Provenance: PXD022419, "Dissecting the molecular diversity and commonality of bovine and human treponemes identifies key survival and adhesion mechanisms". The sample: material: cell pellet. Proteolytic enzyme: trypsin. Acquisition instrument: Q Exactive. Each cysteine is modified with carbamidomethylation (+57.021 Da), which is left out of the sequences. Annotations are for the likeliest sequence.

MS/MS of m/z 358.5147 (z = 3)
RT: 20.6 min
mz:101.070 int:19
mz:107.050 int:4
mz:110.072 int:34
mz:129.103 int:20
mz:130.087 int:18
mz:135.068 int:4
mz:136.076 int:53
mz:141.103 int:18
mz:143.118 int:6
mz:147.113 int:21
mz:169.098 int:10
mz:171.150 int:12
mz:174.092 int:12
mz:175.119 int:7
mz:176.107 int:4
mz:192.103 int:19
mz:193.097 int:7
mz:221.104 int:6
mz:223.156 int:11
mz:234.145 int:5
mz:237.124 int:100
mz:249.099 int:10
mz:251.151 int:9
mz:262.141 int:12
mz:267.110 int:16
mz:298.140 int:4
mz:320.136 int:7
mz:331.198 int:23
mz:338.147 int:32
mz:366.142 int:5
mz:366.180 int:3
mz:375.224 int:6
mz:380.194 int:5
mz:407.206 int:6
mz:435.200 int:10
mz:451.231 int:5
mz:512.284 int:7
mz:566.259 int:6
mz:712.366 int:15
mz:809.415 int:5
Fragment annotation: 147.113 (y1 +K), 262.141 (y2 +D), 375.224 (y3 +I), 512.284 (y4 +H), 712.366 (y6 +AE), 809.415 (y7 +P), 129.103 (y1-H2O), 130.087 (y1-NH3), 237.124 (a2), 141.103 (internal PA-CO), 169.098 (internal PA), 223.156 (internal HI-CO), 249.099 (internal EH-H2O), 251.151 (internal HI), 267.110 (internal EH), 298.140 (internal PAE), 320.136 (internal AEH-H2O), 338.147 (internal AEH), 366.180 (internal HID), 380.194 (internal EHI), 435.200 (internal PAEH), 451.231 (internal AEHI), 110.072 (H immonium), 136.076 (Y immonium)
Proposed peptide: TYPAEHIDK - 0.99
Modified residues: none
Precursor mass error: +3.1 ppm
Intensity explained: 75%
Backbone bonds with an ion: 6 of 8
From protein: Trigger factor (tig, A0AA87TGH7)